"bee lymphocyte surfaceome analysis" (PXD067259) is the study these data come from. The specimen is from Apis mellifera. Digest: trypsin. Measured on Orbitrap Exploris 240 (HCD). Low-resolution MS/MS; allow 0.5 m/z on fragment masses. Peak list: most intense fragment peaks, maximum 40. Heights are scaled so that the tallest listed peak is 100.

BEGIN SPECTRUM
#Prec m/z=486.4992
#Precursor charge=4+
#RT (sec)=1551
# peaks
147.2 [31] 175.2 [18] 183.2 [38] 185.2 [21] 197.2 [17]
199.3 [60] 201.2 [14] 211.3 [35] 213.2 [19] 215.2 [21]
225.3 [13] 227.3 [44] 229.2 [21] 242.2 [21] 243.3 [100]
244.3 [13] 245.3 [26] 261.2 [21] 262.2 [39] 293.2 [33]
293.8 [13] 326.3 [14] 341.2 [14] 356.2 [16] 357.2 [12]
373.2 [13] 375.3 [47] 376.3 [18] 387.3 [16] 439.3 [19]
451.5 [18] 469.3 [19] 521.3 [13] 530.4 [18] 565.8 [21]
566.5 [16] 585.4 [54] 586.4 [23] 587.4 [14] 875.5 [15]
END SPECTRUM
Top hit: KTFEHEETGAIDPLLDK
Estimated confidence: 99%
Other contenders: n/a
Mods: none | Calculated monoisotopic mass: 1941.9684 Da | Intensity explained: 28% | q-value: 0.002 | Protein: Larval-specific very high density lipoprotein precursor (726182, A0A7M6UWP8) | Protein's organism: Apis mellifera | Stretches of unproven order: K1-E7, T8-G9, I11-D12, P13-L14
Peak identities: y1 (147.2), y2 (262.2), y3 (375.3), y5 (585.4), y5^2+ (293.2), b7^2+ (451.5), b9^2+ (530.4), b10^2+ (565.8), b2-17 (213.2)